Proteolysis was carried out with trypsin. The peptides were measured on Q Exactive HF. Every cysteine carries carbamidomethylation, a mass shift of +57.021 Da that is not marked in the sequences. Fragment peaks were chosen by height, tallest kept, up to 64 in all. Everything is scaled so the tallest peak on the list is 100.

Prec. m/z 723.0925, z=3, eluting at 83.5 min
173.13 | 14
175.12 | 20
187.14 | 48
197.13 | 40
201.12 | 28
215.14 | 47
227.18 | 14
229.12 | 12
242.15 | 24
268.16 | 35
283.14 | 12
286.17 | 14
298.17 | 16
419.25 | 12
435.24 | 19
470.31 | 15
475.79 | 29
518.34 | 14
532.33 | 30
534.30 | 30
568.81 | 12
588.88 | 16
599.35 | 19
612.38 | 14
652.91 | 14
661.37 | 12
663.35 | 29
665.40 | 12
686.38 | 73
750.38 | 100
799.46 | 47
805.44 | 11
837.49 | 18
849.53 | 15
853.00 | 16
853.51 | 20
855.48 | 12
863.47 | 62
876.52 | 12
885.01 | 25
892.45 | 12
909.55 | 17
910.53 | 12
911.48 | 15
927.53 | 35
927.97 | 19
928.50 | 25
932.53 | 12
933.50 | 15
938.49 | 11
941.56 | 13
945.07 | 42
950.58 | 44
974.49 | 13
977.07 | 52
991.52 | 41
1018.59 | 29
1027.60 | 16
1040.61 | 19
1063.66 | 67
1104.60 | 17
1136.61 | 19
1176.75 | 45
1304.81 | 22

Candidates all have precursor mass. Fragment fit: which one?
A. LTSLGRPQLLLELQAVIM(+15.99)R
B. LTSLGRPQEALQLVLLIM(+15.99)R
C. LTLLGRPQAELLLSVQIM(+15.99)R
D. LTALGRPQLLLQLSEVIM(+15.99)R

LTALGRPQLLLQLSEVIM(+15.99)R, labeled D. For the b and y ions, the match counts are 6 for A, 5 for B, 7 for C and 24 for D.

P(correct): 99%
Peak identities: 750.38 is y6, 686.38 is y6-64, 1063.66 is b10, 863.47 is y7, 977.07 is y17^2, 187.14 is a2, 799.46 is y7-64, 215.14 is b2, 1176.75 is b11, 950.58 is b9, 945.07 is y17-64^2, 991.52 is y8, 197.13 is b2-18, 927.53 is y8-64, 268.16 is b3-18, 532.33 is b10^2, 534.30 is y4, 1018.59 is y18-18^2, 663.35 is y5, 475.79 is b9^2, 201.12 is LS internal, 885.01 is y15^2, 242.15 is QL internal, 1304.81 is b12, 853.51 is y15-64^2 13C, 175.12 is y1, 435.24 is y3, 1040.61 is y9-64, 599.35 is y5-64, 837.49 is b8, 1104.60 is y9, 588.88 is b11^2, 853.00 is y15-64^2, 1027.60 is y18^2, 470.31 is y4-64, 286.17 is b3, 173.13 is LS-28 internal, 612.38 is b6, 227.18 is LL internal, 652.91 is b12^2, 974.49 is y8-17, 419.25 is b8^2, 229.12 is EV internal